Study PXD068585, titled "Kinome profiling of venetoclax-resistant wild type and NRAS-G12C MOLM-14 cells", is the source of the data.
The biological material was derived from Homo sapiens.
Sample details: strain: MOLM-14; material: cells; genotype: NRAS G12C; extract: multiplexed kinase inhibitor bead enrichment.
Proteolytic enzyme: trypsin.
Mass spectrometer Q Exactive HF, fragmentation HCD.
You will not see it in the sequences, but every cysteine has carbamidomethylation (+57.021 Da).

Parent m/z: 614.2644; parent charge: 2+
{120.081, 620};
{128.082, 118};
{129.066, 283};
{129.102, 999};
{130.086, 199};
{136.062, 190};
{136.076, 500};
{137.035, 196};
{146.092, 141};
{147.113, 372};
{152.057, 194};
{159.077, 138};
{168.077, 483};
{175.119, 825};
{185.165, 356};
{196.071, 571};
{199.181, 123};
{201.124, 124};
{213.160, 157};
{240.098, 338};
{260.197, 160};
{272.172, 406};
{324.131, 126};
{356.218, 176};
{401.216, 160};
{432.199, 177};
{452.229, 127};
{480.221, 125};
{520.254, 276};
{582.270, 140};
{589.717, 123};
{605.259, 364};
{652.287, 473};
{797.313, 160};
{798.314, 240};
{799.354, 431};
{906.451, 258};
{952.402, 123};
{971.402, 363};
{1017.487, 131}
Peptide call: QQGDFGYCPR
Confidence in the match: confident
Other possibilities: nothing close
Modifications: only the fixed ones
Elemental formula: C52H74N16O17S
Precursor mass error: +0.3 ppm
Observed mass: 1226.514 Da
Cleavage: one end was not made by the enzyme
Residues whose order the peaks leave open: G3-D4, G6-Y7
Assigned peaks: y1+ = 175.119, imm(F) = 120.081, imm(Y) = 136.076, y5+ = 652.287, y6+ = 799.354, y2+ = 272.172, p-H2O++ = 605.259, y8+ = 971.402, b2-NH3+ = 240.098, y3+ = 432.199